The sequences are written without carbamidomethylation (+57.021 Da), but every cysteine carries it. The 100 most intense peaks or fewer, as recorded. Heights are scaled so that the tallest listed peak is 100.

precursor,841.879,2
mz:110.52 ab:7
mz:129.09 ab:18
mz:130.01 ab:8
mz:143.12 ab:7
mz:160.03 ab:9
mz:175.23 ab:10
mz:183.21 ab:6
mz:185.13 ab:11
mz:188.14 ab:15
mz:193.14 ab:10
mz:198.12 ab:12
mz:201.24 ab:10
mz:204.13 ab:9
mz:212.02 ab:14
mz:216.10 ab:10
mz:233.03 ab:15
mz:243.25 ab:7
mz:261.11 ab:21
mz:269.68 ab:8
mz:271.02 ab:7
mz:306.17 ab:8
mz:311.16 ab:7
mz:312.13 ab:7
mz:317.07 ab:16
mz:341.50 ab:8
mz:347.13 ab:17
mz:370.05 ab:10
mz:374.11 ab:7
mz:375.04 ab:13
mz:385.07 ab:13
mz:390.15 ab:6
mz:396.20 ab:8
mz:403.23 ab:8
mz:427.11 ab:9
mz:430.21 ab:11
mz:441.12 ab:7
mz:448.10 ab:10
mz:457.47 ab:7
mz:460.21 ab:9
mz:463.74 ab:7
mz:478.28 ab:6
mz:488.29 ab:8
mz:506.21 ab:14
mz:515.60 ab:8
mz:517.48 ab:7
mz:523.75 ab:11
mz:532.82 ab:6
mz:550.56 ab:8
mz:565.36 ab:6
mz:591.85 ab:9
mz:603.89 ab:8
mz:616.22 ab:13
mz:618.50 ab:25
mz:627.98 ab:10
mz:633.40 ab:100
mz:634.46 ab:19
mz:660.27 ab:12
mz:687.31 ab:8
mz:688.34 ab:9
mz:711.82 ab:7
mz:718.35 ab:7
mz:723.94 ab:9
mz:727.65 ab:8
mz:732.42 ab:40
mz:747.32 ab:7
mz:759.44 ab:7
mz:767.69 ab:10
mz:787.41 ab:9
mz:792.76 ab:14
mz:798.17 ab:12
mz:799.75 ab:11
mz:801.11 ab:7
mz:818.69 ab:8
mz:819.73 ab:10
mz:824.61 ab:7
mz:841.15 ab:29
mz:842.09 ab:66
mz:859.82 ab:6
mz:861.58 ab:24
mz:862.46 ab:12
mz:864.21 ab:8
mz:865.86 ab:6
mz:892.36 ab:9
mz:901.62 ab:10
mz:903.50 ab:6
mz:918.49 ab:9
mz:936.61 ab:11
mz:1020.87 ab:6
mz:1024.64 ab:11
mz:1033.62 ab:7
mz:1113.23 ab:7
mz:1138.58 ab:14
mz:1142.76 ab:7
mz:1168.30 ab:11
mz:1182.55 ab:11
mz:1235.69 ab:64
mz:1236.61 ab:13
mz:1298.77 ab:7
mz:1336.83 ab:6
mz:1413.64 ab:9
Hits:
#1 MTNTPNYEVPTEMR	secure
Modified residues: none | Formula: C70H111N19O25S2 | Calculated mass: 1681.7440 Da | Explained intensity: 34% | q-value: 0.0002
Annotation: 175.23: y1+; 306.17: y2+; 633.40: y5+; 732.42: y6+; 861.58: y7+; 1024.64: y8+; 1138.58: y9+; 1235.69: y10+; 618.50: y10++; 1336.83: y11+; 233.03: b2+; 347.13: b3+; 448.10: b4+; 430.21: b4-H2O+; 1033.62: b9-NH3+; 517.48: a5+; 634.46: y5+ isotope; 862.46: y7+ isotope; 1236.61: y10+ isotope

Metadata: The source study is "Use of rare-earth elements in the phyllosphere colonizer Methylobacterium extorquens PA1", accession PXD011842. The sample derives from Methylorubrum extorquens PA1. Recorded for this sample: strain: PA1; material: bacterial cells; setting: in planta (Arabidopsis thaliana phyllosphere). The digest was prepared with trypsin. For these measurements the instrument was Orbitrap Fusion and fragmentation was done by HCD. Fragments were measured at unit resolution, so match them within 0.5 m/z.